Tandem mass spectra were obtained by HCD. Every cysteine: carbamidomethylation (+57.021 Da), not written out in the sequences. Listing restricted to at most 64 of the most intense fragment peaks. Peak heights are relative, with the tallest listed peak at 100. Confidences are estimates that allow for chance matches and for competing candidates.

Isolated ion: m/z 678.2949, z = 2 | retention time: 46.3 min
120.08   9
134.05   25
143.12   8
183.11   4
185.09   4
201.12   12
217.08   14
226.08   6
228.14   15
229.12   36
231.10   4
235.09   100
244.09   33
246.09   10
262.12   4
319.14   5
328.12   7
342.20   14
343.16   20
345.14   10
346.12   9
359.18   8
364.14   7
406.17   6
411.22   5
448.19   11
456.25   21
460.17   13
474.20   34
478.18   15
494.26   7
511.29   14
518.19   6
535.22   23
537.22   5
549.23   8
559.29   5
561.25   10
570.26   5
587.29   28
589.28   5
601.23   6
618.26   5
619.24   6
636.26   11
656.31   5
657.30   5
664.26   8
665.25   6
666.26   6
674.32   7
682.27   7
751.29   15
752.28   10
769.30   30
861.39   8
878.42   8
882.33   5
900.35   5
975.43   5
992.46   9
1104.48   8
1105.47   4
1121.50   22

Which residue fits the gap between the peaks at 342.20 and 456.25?
The step is 114.05; asparagine (N) has residue mass 114.04 and matches it.

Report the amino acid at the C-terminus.
That is aspartate (D).

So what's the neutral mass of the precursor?
1354.575 Da [(m/z − 1.00728) × 2].

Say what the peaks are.
235.09: y2
229.12: b2
474.20: int. DINM
244.09: int. NE
769.30: y7
587.29: b5
134.05: y1
1121.50: b10
456.25: b4
343.16: int. DIN
478.18: y4
228.14: int. IN
751.29: y7-H2O
342.20: b3
217.08: y2-H2O
460.17: y4-H2O
201.12: a2
448.19: int. GFNE
246.09: int. NM
345.14: int. NET
752.28: y7-NH3
120.08: F immonium
992.46: b9
346.12: y3-H2O
359.18: int. INM
878.42: b8
861.39: b8-NH3
664.26: y6-H2O
1104.48: b10-NH3
674.32: b6
682.27: y6
364.14: y3
226.08: int. NE-H2O
406.17: int. SGFN
665.25: y6-NH3
900.35: y8
657.30: b6-NH3
570.26: b5-NH3
882.33: y8-H2O
656.31: b6-H2O
975.43: b9-NH3
319.14: int. GFN
559.29: a5
262.12: int. FN
231.10: int. ET

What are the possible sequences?
IDINMSGFNETD
Confidence: 0.99

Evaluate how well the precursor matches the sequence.
Calc. m/z 678.2928, error +3.1 ppm.

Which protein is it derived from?
Plastin-3 (PLS3, P13797), residues 321 to 332.

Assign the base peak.
Identity of m/z 235.09: y2 - the last 2 residues (TD), charge 1+.